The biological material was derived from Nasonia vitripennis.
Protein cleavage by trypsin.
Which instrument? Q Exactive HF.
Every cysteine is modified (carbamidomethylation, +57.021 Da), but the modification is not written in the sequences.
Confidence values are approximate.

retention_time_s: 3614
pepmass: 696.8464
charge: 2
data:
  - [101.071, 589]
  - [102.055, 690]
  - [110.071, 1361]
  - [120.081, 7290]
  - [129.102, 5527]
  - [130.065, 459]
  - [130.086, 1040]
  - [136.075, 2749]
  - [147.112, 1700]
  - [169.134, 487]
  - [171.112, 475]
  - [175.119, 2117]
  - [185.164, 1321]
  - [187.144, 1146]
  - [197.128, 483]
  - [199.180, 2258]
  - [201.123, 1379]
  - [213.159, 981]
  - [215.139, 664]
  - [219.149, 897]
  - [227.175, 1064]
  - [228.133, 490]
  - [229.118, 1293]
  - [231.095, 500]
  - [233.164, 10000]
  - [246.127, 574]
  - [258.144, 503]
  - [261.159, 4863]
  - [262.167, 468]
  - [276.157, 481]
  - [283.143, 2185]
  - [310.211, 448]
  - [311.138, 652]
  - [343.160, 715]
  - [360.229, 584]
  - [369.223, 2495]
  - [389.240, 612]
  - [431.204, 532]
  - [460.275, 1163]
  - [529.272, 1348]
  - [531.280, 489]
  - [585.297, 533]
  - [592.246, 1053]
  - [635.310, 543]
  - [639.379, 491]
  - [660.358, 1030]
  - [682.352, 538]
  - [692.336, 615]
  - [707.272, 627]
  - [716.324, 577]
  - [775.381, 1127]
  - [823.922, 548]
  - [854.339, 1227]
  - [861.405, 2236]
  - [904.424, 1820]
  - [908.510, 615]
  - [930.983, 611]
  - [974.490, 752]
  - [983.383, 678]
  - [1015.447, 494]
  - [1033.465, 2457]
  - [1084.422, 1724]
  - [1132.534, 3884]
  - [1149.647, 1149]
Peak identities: immonium E = 102.055 | immonium F = 120.081 | y1-H2O = 129.102 | y1-NH3 = 130.086 | y1 = 147.112 | internal IV-CO = 185.164 | internal VE-CO = 201.123 | internal IV = 213.159 | internal VE = 229.118 | a2 = 233.164 | y2-H2O = 258.144 | b2 = 261.159 | y2 = 276.157 | b3 = 360.229 | y3 = 389.240 | y4 = 460.275 | y6 = 660.358 | y7 = 775.381 | y8 = 904.424 | y9-H2O = 1015.447 | y9 = 1033.465 | y10 = 1132.534
Peptide call: FIVEEDAEALEK 99%
PTMs: none
Calculated monoisotopic mass: 1391.6820 Da
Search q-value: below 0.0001
Protein: EF-hand domain-containing protein (100115710, A0A7M7LME7)
Location: 83-94
Measured neutral mass: 1391.678 Da
Residues whose order the peaks leave open: F1-I2, A7-E8